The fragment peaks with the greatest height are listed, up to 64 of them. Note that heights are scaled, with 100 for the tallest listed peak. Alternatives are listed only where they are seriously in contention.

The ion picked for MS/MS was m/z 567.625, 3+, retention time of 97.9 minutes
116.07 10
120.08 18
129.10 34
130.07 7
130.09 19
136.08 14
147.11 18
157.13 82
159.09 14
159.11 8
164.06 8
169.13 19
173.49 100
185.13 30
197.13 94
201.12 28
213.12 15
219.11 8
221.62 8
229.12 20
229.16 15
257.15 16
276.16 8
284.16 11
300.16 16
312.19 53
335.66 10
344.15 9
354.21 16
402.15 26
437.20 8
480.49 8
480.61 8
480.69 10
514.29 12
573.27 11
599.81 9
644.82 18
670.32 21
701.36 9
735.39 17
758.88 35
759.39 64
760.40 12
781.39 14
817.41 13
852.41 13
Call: ALDIDLDK(+58.01)PLADSEK (0.35)
Peaks accounted for: 157.13 [a2], 759.39 [y7], 758.88 [y13++], 129.10 [y1-H2O], 185.13 [b2], 130.09 [y1-NH3], 147.11 [y1], 644.82 [y11++], 300.16 [b3], 701.36 [y12++], 344.15 [int(DID)], 276.16 [y2]

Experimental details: The sample derives from Homo sapiens. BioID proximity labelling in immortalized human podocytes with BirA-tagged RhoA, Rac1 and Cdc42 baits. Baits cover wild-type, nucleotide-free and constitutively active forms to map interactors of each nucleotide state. Experimental condition: material: immortalized podocytes, streptavidin pulldown. Digestion of the proteins employed trypsin. MS used: Orbitrap Fusion.